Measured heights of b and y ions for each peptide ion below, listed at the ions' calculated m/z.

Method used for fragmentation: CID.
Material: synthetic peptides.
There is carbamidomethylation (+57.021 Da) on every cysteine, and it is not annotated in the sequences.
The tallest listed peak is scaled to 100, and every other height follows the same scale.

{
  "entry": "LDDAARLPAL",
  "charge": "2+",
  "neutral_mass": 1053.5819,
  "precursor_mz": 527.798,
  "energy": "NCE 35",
  "peakList": [
  {"productMz": 203.139, "abundance": 3, "assignment": "y2"},
  {"productMz": 229.118, "abundance": 24, "assignment": "b2"},
  {"productMz": 285.192, "abundance": 2, "assignment": "y5 2+"},
  {"productMz": 300.192, "abundance": 58, "assignment": "y3"},
  {"productMz": 344.145, "abundance": 19, "assignment": "b3"},
  {"productMz": 356.229, "abundance": 2, "assignment": "y7 2+"},
  {"productMz": 378.206, "abundance": 5, "assignment": "b7 2+"},
  {"productMz": 413.276, "abundance": 59, "assignment": "y4"},
  {"productMz": 415.182, "abundance": 44, "assignment": "b4"},
  {"productMz": 426.732, "abundance": 34, "assignment": "b8 2+"},
  {"productMz": 462.251, "abundance": 87, "assignment": "b9 2+"},
  {"productMz": 471.256, "abundance": 17, "assignment": "y9 2+"},
  {"productMz": 486.219, "abundance": 15, "assignment": "b5"},
  {"productMz": 569.377, "abundance": 30, "assignment": "y5"},
  {"productMz": 640.414, "abundance": 43, "assignment": "y6"},
  {"productMz": 642.321, "abundance": 26, "assignment": "b6"},
  {"productMz": 711.451, "abundance": 20, "assignment": "y7"},
  {"productMz": 755.405, "abundance": 100, "assignment": "b7"},
  {"productMz": 826.478, "abundance": 61, "assignment": "y8"},
  {"productMz": 852.457, "abundance": 3, "assignment": "b8"},
  {"productMz": 923.495, "abundance": 28, "assignment": "b9"},
  {"productMz": 941.505, "abundance": 9, "assignment": "y9"}
]
}

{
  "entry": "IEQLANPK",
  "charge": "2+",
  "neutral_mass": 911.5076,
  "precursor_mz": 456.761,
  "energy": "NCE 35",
  "peakList": [
  {"productMz": 215.126, "abundance": 24, "assignment": "y4 2+"},
  {"productMz": 243.134, "abundance": 42, "assignment": "b2"},
  {"productMz": 244.166, "abundance": 17, "assignment": "y2"},
  {"productMz": 335.698, "abundance": 7, "assignment": "y6 2+"},
  {"productMz": 358.208, "abundance": 18, "assignment": "y3"},
  {"productMz": 371.193, "abundance": 17, "assignment": "b3"},
  {"productMz": 400.219, "abundance": 4, "assignment": "y7 2+"},
  {"productMz": 429.246, "abundance": 25, "assignment": "y4"},
  {"productMz": 484.277, "abundance": 8, "assignment": "b4"},
  {"productMz": 542.330, "abundance": 22, "assignment": "y5"},
  {"productMz": 555.314, "abundance": 13, "assignment": "b5"},
  {"productMz": 669.357, "abundance": 9, "assignment": "b6"},
  {"productMz": 670.388, "abundance": 100, "assignment": "y6"},
  {"productMz": 799.431, "abundance": 7, "assignment": "y7"}
]
}

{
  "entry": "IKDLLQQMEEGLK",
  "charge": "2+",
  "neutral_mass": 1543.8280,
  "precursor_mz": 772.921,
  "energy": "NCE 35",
  "peakList": [
  {"productMz": 242.186, "abundance": 7, "assignment": "b2"},
  {"productMz": 260.197, "abundance": 2, "assignment": "y2"},
  {"productMz": 317.218, "abundance": 12, "assignment": "y3"},
  {"productMz": 353.676, "abundance": 1, "assignment": "y6 2+"},
  {"productMz": 356.224, "abundance": 1, "assignment": "b6 2+"},
  {"productMz": 357.213, "abundance": 15, "assignment": "b3"},
  {"productMz": 417.705, "abundance": 3, "assignment": "y7 2+"},
  {"productMz": 446.261, "abundance": 17, "assignment": "y4"},
  {"productMz": 470.297, "abundance": 16, "assignment": "b4"},
  {"productMz": 481.734, "abundance": 2, "assignment": "y8 2+"},
  {"productMz": 485.773, "abundance": 1, "assignment": "b8 2+"},
  {"productMz": 538.276, "abundance": 3, "assignment": "y9 2+"},
  {"productMz": 550.294, "abundance": 1, "assignment": "b9 2+"},
  {"productMz": 575.304, "abundance": 16, "assignment": "y5"},
  {"productMz": 583.381, "abundance": 25, "assignment": "b5"},
  {"productMz": 594.818, "abundance": 1, "assignment": "y10 2+"},
  {"productMz": 614.816, "abundance": 2, "assignment": "b10 2+"},
  {"productMz": 643.326, "abundance": 4, "assignment": "b11 2+"},
  {"productMz": 652.332, "abundance": 2, "assignment": "y11 2+"},
  {"productMz": 699.869, "abundance": 4, "assignment": "b12 2+"},
  {"productMz": 706.344, "abundance": 32, "assignment": "y6"},
  {"productMz": 711.440, "abundance": 16, "assignment": "b6"},
  {"productMz": 716.379, "abundance": 59, "assignment": "y12 2+"},
  {"productMz": 834.403, "abundance": 41, "assignment": "y7"},
  {"productMz": 839.499, "abundance": 12, "assignment": "b7"},
  {"productMz": 962.461, "abundance": 79, "assignment": "y8"},
  {"productMz": 970.539, "abundance": 12, "assignment": "b8"},
  {"productMz": 1075.545, "abundance": 63, "assignment": "y9"},
  {"productMz": 1099.582, "abundance": 20, "assignment": "b9"},
  {"productMz": 1188.629, "abundance": 32, "assignment": "y10"},
  {"productMz": 1228.624, "abundance": 19, "assignment": "b10"},
  {"productMz": 1285.646, "abundance": 8, "assignment": "b11"},
  {"productMz": 1303.656, "abundance": 100, "assignment": "y11"},
  {"productMz": 1398.730, "abundance": 21, "assignment": "b12"}
]
}

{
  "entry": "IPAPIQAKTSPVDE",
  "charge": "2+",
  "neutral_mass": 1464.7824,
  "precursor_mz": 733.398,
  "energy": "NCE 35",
  "peakList": [
  {"productMz": 211.144, "abundance": 4, "assignment": "b2"},
  {"productMz": 263.087, "abundance": 7, "assignment": "y2"},
  {"productMz": 282.181, "abundance": 14, "assignment": "b3"},
  {"productMz": 379.234, "abundance": 5, "assignment": "b4"},
  {"productMz": 410.258, "abundance": 4, "assignment": "b8 2+"},
  {"productMz": 459.209, "abundance": 33, "assignment": "y4"},
  {"productMz": 487.743, "abundance": 2, "assignment": "y9 2+"},
  {"productMz": 492.318, "abundance": 9, "assignment": "b5"},
  {"productMz": 544.285, "abundance": 2, "assignment": "y10 2+"},
  {"productMz": 546.241, "abundance": 11, "assignment": "y5"},
  {"productMz": 552.824, "abundance": 1, "assignment": "b11 2+"},
  {"productMz": 592.812, "abundance": 68, "assignment": "y11 2+"},
  {"productMz": 602.358, "abundance": 11, "assignment": "b12 2+"},
  {"productMz": 620.377, "abundance": 12, "assignment": "b6"},
  {"productMz": 628.330, "abundance": 33, "assignment": "y12 2+"},
  {"productMz": 647.288, "abundance": 4, "assignment": "y6"},
  {"productMz": 659.872, "abundance": 100, "assignment": "b13 2+"},
  {"productMz": 676.856, "abundance": 81, "assignment": "y13 2+"},
  {"productMz": 691.414, "abundance": 12, "assignment": "b7"},
  {"productMz": 775.383, "abundance": 16, "assignment": "y7"},
  {"productMz": 819.509, "abundance": 8, "assignment": "b8"},
  {"productMz": 846.420, "abundance": 20, "assignment": "y8"},
  {"productMz": 920.556, "abundance": 5, "assignment": "b9"},
  {"productMz": 974.479, "abundance": 17, "assignment": "y9"},
  {"productMz": 1007.588, "abundance": 32, "assignment": "b10"},
  {"productMz": 1087.563, "abundance": 7, "assignment": "y10"},
  {"productMz": 1184.616, "abundance": 72, "assignment": "y11"},
  {"productMz": 1203.710, "abundance": 7, "assignment": "b12"},
  {"productMz": 1255.653, "abundance": 27, "assignment": "y12"},
  {"productMz": 1352.706, "abundance": 2, "assignment": "y13"}
]
}

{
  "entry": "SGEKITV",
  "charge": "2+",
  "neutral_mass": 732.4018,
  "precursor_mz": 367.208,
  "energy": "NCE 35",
  "peakList": [
  {"productMz": 118.086, "abundance": 24, "assignment": "y1"},
  {"productMz": 145.061, "abundance": 13, "assignment": "b2"},
  {"productMz": 219.134, "abundance": 28, "assignment": "y2"},
  {"productMz": 258.145, "abundance": 2, "assignment": "b5 2+"},
  {"productMz": 274.103, "abundance": 8, "assignment": "b3"},
  {"productMz": 295.181, "abundance": 13, "assignment": "y5 2+"},
  {"productMz": 308.669, "abundance": 23, "assignment": "b6 2+"},
  {"productMz": 323.692, "abundance": 2, "assignment": "y6 2+"},
  {"productMz": 332.218, "abundance": 4, "assignment": "y3"},
  {"productMz": 402.198, "abundance": 7, "assignment": "b4"},
  {"productMz": 460.313, "abundance": 18, "assignment": "y4"},
  {"productMz": 515.282, "abundance": 33, "assignment": "b5"},
  {"productMz": 589.356, "abundance": 32, "assignment": "y5"},
  {"productMz": 616.330, "abundance": 100, "assignment": "b6"},
  {"productMz": 646.377, "abundance": 7, "assignment": "y6"}
]
}

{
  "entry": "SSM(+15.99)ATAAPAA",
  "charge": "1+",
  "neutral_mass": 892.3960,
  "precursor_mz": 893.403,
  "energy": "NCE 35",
  "peakList": [
  {"productMz": 329.182, "abundance": 2, "assignment": "y4"},
  {"productMz": 494.192, "abundance": 3, "assignment": "b5"},
  {"productMz": 501.267, "abundance": 2, "assignment": "y6"},
  {"productMz": 565.229, "abundance": 10, "assignment": "b6"},
  {"productMz": 572.304, "abundance": 10, "assignment": "y7"},
  {"productMz": 636.266, "abundance": 100, "assignment": "b7"},
  {"productMz": 733.319, "abundance": 4, "assignment": "b8"},
  {"productMz": 804.356, "abundance": 23, "assignment": "b9"}
]
}